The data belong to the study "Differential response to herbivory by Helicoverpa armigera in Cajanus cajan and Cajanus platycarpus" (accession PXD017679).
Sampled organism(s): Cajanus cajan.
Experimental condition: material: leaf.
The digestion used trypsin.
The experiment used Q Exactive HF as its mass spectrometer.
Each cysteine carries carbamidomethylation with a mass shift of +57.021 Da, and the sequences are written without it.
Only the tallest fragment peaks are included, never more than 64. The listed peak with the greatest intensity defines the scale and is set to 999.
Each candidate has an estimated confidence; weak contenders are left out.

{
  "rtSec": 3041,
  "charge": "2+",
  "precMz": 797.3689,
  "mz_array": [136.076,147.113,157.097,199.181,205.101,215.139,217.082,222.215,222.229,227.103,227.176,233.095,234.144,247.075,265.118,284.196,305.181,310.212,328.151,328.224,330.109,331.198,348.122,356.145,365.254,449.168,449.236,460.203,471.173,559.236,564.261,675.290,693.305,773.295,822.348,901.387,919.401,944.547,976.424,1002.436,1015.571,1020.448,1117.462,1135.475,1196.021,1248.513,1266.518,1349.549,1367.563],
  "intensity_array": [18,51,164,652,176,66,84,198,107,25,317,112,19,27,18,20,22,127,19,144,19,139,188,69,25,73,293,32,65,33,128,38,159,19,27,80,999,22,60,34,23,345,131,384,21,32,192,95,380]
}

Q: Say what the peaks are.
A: y1 at 147.113 | a2 at 199.181 | int TM-CO at 205.101 | int IT at 215.139 | int DT at 217.082 | int PE at 227.103 | b2 at 227.176 | int TM at 233.095 | int MD at 247.075 | y3 at 305.181 | b3-H2O at 310.212 | int TPE at 328.151 | b3 at 328.224 | int TMD-H2O at 330.109 | int TMD at 348.122 | int PEE at 356.145 | int TMDT at 449.168 | y5 at 449.236 | y9++ at 460.203 | int PEED at 471.173 | y11-H2O++ at 559.236 | y6 at 564.261 | y7-H2O at 675.290 | y7 at 693.305 | y8 at 822.348 | y9-H2O at 901.387 | y9 at 919.401 | y10-H2O at 1002.436 | y10 at 1020.448 | y11-H2O at 1117.462 | y11 at 1135.475 | y12-H2O at 1248.513 | y12 at 1266.518 | y13-H2O at 1349.549 | y13 at 1367.563

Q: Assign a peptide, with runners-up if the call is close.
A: LITMDTPEEDGSSAK - 0.99

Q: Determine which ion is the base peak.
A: The ion y9 gives the peak at m/z 919.401; it corresponds to the last 9 residues (PEEDGSSAK), charge 1+.